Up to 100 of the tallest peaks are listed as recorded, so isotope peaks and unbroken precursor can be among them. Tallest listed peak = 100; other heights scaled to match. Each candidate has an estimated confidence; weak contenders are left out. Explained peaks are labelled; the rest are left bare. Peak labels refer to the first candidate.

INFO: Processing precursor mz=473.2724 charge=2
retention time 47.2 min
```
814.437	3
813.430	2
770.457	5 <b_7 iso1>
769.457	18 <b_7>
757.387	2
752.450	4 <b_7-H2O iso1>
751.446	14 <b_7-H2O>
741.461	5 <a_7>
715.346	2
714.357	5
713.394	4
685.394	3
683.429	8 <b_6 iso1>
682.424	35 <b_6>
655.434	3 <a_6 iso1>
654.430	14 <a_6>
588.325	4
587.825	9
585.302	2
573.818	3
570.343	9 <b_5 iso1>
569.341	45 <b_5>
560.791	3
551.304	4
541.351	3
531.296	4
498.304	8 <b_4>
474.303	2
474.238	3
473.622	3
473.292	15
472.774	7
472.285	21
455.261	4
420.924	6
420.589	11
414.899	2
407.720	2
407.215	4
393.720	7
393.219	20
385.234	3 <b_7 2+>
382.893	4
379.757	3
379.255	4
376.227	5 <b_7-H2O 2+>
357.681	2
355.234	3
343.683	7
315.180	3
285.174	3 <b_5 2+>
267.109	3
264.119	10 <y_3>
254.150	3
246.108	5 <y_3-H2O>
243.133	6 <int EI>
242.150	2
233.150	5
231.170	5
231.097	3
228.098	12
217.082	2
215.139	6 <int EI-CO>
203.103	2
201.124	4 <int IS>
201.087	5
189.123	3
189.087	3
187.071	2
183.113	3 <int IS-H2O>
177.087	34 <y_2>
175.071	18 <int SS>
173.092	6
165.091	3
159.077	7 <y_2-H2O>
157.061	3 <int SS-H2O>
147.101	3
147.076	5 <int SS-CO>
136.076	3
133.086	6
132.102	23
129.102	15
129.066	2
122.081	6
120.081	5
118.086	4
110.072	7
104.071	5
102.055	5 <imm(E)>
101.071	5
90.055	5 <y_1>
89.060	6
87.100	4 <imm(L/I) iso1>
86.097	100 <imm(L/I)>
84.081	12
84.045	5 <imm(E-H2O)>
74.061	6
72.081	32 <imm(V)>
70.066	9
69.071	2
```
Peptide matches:
#1 REIVAISSA	confident, 99%
Precursor error: +1.2 ppm
Backbone bonds with an ion: 5 of 8
Species: Homo sapiens
Order not fixed by the main ion series: R1-V4

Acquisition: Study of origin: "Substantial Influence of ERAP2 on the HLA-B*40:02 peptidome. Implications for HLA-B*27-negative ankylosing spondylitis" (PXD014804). Origin (species): Homo sapiens. The study asks how the aminopeptidase ERAP2 shapes the peptide repertoire presented by HLA-B*40:02, an MHC class I allele linked to ankylosing spondylitis. HLA-B*40:02-bound peptides from wild-type and CRISPR ERAP2-knockout C1R-B*40:02 transfectant cells were compared by label-free quantitative LC-MS/MS, with three independent preparations per cell line. Sample details: strain: HMy2.C1R transfected with HLA-B*40:02; material: B lymphoblastoid cells; extract: HLA class I-bound peptides (W6/32 immunoaffinity, acid elution). No protease was added before measurement. Setup: Q Exactive, HCD.